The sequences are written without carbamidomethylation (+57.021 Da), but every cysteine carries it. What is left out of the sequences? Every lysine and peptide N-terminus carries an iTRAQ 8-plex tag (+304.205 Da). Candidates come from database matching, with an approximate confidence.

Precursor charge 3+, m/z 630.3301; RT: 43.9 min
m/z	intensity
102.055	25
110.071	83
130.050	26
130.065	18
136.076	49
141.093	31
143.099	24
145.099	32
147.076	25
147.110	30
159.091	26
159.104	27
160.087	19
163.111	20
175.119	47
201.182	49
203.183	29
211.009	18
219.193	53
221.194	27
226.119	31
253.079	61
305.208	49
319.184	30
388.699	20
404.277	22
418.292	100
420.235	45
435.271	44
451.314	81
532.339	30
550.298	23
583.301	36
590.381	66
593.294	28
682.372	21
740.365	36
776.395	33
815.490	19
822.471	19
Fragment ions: [(175.12, "y1 +R"), (435.27, "y3 +FL"), (550.30, "y4 +N(+0.98)"), (776.40, "y6 +PE"), (388.70, "y6++"), (420.24, "b1 +D"), (583.30, "b2 +Y"), (682.37, "b3 +V"), (102.06, "E immonium"), (136.08, "Y immonium")]
Sequence: DYVGSSVTPEN(+0.98)FLR
P(correct): 0.90
Modified residues: deamidation on N11 | Monoisotopic mass: 1887.9521 Da | Mass error: +8.7 ppm | Explained intensity: 24% | Bonds covered: 7 of 13 | From protein: Tick legumain (C7M84_021507, A0A423S9E4) | Location: 103-116 | Species: Penaeus vannamei | Observed mass: 1887.968 Da | Residues the ladder does not order: G4-T8, P9-E10, F12-L13

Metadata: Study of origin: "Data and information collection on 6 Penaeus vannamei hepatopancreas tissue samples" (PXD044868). The sample was obtained from Penaeus vannamei. Sample conditions: material: hepatopancreas; treatment: white spot syndrome virus infection; time: 12 h post infection. Enzyme: trypsin. For these measurements the instrument was Q Exactive HF.